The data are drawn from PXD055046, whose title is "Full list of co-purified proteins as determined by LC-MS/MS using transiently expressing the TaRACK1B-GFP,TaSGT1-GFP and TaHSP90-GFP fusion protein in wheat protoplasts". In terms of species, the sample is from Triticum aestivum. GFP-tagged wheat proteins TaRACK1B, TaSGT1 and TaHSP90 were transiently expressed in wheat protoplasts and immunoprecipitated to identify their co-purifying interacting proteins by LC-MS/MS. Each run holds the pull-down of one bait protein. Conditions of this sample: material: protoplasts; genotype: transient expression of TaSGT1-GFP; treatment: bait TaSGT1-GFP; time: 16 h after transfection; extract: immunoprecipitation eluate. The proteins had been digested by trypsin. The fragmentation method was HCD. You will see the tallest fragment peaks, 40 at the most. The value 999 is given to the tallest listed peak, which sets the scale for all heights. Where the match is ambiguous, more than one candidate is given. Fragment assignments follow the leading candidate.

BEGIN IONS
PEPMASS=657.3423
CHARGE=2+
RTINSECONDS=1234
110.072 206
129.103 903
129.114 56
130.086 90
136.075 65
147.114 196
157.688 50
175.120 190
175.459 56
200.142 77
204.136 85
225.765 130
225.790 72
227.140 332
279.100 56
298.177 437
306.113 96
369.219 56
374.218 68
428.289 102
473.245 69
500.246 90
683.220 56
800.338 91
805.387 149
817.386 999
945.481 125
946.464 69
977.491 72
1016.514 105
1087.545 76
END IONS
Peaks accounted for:
129.114	immonium R
175.120	y1
200.142	internal AK
227.140	b2
298.177	b3
369.219	b4
374.218	y3
473.245	y9++
500.246	y10-NH3++
817.386	y8
945.481	y9
1016.514	y10
1087.545	y11
Proposed peptide: (ac)-ALAAKPSSGDQAR (very high)
Mass error: -2.6 ppm; Cleavages seen: 6 of 12; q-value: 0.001; Observed mass: 1312.670 Da